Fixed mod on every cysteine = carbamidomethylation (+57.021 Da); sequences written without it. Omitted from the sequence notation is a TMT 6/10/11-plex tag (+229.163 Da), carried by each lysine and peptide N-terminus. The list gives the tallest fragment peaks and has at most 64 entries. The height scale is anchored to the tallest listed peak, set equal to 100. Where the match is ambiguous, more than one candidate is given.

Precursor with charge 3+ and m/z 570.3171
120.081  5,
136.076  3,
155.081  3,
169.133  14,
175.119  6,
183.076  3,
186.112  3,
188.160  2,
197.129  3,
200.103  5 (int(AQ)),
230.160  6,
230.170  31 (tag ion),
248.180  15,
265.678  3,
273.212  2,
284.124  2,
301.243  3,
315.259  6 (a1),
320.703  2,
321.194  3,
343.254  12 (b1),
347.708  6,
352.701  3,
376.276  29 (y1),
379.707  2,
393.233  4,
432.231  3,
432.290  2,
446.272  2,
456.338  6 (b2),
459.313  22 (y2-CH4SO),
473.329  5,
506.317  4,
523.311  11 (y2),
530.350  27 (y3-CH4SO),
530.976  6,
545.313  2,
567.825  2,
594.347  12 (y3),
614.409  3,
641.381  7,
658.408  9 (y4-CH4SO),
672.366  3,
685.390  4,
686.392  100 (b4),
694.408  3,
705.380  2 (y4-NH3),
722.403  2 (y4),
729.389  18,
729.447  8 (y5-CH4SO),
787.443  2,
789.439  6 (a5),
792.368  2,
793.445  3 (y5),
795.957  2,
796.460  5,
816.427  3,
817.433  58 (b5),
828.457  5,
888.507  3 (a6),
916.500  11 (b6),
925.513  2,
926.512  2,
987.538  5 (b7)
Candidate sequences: {"LIDDMVAQAM(ox)K": "99%"}
Modified residues: oxidation on M10 | Formula: C68[13C]8H131N15[15N]2O22S2 | Calculated monoisotopic mass: 1707.9305 Da | Precursor mass error: -0.6 ppm | Neutral mass: 1707.929 Da

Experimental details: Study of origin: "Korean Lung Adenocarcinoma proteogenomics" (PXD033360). This sample is of Homo sapiens origin. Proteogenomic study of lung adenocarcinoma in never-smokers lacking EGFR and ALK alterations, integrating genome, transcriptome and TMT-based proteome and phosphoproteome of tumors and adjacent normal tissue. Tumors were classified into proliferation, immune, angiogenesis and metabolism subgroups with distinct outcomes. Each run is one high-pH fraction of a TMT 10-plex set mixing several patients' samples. Recorded for this sample: material: lung tissue; clinical group: never-smoker lung adenocarcinoma without EGFR or ALK alteration; extract: tryptic peptides, high-pH reversed-phase fraction, global proteome; fraction: 6. Peptides were produced with trypsin as the protease. Tandem mass spectra were obtained on Q Exactive by means of HCD fragmentation.